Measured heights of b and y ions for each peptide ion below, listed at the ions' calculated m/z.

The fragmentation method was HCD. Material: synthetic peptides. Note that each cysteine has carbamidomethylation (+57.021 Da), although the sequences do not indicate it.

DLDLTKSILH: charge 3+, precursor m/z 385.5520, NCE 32
(156.077,100) "y1"
(229.118,13) "b2"
(269.161,17) "y2"
(299.190,3) "y5++"
(349.713,5) "y6++"
(382.245,4) "y3"
(406.255,4) "y7++"
(463.769,11) "y8++"
(469.277,20) "y4"
(597.372,8) "y5"
(698.420,11) "y6"

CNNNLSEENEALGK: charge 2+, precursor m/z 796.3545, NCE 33
(147.113,26) "y1"
(204.134,65) "y2"
(275.081,57) "b2"
(317.218,44) "y3"
(388.255,46) "y4"
(389.124,24) "b3"
(503.167,25) "b4"
(517.298,20) "y5"
(545.275,3) "y10++"
(616.251,17) "b5"
(631.341,24) "y6"
(760.384,24) "y7"
(976.458,100) "y9"
(1089.542,26) "y10"
(1203.585,16) "y11"
(1317.628,17) "y12"

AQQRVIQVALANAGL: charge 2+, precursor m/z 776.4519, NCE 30
(132.102,7) "y1"
(189.123,7) "y2"
(200.103,4) "b2"
(260.160,15) "y3"
(328.162,2) "b3"
(374.203,13) "y4"
(412.741,24) "b7++"
(445.241,9) "y5"
(462.275,58) "b8++"
(497.793,100) "b9++"
(554.335,34) "b10++"
(558.325,5) "y6"
(583.331,8) "b5"
(589.854,12) "b11++"
(629.362,4) "y7"
(646.875,4) "b12++"
(682.394,77) "b13++"
(696.415,24) "b6"
(710.905,1) "b14++"
(824.474,28) "b7"
(923.542,39) "b8"
(994.579,63) "b9"
(1107.663,43) "b10"
(1178.700,35) "b11"
(1292.743,9) "b12"